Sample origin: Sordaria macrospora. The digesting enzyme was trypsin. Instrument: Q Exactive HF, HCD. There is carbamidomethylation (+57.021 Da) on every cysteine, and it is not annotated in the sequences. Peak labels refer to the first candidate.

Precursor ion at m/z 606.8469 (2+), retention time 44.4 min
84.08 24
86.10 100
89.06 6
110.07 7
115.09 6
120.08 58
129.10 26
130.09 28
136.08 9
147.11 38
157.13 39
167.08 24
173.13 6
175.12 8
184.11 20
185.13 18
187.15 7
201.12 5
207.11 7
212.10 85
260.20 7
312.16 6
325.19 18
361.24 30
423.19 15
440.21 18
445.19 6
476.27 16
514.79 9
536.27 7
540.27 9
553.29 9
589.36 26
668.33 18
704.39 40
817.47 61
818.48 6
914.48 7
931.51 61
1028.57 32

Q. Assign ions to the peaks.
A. 147.11 [y1 +K], 260.20 [y2 +I], 361.24 [y3 +T], 476.27 [y4 +D], 589.36 [y5 +L], 704.39 [y6 +D], 817.47 [y7 +L], 931.51 [y8 +N], 1028.57 [y9 +P], 514.79 [y9++], 185.13 [b2 +LA], 129.10 [y1-H2O], 130.09 [y1-NH3], 914.48 [y8-NH3], 157.13 [a2], 184.11 [PN-CO internal], 212.10 [PN internal], 325.19 [PNL internal], 440.21 [PNLD internal], 445.19 [DLDT internal], 668.33 [PNLDLD internal], 84.08 [immonium K-NH3], 86.10 [immonium L/I]

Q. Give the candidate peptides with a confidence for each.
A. LAPNLDLDTIK (prob. 99%)

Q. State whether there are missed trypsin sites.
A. Count: 0.

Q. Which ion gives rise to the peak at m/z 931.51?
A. The signal at m/z 931.51 corresponds to y8, namely the last 8 residues (NLDLDTIK), charge 1+.

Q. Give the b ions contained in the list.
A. b2.